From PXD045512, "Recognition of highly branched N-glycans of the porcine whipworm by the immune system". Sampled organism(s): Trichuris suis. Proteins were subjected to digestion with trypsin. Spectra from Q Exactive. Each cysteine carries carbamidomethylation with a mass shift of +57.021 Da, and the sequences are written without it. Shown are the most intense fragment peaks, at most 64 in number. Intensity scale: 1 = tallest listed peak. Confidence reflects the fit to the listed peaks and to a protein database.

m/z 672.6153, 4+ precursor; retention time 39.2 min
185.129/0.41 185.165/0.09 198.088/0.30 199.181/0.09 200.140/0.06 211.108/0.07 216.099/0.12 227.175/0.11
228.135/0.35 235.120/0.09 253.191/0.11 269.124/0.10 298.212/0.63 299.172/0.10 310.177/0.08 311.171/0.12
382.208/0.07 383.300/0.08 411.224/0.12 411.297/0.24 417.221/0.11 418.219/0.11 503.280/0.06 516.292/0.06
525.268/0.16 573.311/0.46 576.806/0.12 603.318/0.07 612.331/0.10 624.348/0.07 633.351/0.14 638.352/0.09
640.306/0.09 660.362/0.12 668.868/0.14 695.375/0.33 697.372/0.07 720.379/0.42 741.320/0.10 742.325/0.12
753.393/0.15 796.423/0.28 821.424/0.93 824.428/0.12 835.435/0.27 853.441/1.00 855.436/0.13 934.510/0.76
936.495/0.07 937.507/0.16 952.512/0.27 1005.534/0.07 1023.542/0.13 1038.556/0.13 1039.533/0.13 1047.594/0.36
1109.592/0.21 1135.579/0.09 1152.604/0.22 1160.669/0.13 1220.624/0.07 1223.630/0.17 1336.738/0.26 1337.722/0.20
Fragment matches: 310.177 y(2) +YK, 411.224 y(3) +T, 525.268 y(4) +N, 638.352 y(5) +L, 695.375 y(6) +G, 796.423 y(7) +T, 853.441 y(8) +G, 952.512 y(9) +V, 228.135 b(2) +IN, 299.172 b(3) +A, 1152.604 b(10), 576.806 b(10)²⁺, 633.351 b(11)²⁺ +L, 1336.738 b(12) +A, 668.868 b(12)²⁺, 835.435 y(8)-H2O, 418.219 y(8)-H2O²⁺, 934.510 y(9)-H2O, 1220.624 y(13)-H2O, 211.108 b(2)-NH3, 382.208 b(4)-H2O, 503.280 b(9)-H2O²⁺, 1135.579 b(10)-NH3, 624.348 b(11)-H2O²⁺, 660.362 b(12)-NH3²⁺, 937.507 b(19)-H2O²⁺, 200.140 a(2), 198.088 internal NT-H2O, 216.099 internal NT, 235.120 internal PH, 640.306 internal PHLYE, 753.393 internal PHLYEL
Suggested sequence: INATLPHLYELALGGTAVGTGLNTYK
Confidence: near certain
Bond coverage: 13 of 25
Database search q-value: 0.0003
Measured neutral mass: 2686.432 Da
Looks chimeric with: ALLLLTFGVQNR/2 at m/z 672.90, with 185.129 b(2), 298.212 b(3), 411.297 b(4), 417.221 y(3), 516.292 y(4), 573.311 y(5), 720.379 y(6), 821.424 y(7), 1047.594 y(9)